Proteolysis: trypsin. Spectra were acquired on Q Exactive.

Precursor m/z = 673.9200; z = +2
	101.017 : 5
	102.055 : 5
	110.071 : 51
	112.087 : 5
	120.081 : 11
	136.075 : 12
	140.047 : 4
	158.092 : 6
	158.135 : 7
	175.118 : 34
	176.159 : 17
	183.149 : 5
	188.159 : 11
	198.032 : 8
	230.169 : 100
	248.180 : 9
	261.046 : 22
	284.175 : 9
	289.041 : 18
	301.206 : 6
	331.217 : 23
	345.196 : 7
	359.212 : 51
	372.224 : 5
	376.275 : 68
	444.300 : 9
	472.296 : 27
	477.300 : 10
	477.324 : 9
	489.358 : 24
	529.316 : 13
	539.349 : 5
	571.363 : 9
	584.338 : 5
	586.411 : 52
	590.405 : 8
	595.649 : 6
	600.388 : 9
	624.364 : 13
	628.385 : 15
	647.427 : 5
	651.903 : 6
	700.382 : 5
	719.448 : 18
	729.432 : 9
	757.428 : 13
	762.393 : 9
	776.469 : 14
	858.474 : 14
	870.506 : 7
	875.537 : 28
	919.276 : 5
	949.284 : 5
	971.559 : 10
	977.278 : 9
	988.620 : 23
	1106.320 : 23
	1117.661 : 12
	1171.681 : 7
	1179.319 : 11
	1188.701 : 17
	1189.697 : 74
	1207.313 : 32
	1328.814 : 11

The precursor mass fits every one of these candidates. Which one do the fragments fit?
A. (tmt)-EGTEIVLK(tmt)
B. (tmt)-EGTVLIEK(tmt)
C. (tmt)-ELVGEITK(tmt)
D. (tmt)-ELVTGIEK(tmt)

C
Matched b and y fragment ions: 6 for A, 5 for B, 14 for C and 9 for D.

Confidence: 99%
Peak assignments: {"imm E": 102.06, "cleaved tag": 230.17, "a_1": 331.22, "b_1": 359.21, "y_1": 376.28, "a_2": 444.30, "b_2": 472.30, "y_2": 477.32, "b_3": 571.36, "y_3": 590.41, "a_4": 600.39, "b_4": 628.39, "y_4": 719.45, "a_5": 729.43, "b_5": 757.43, "y_5": 776.47, "b_6": 870.51, "y_6": 875.54, "b_7": 971.56, "y_7": 988.62}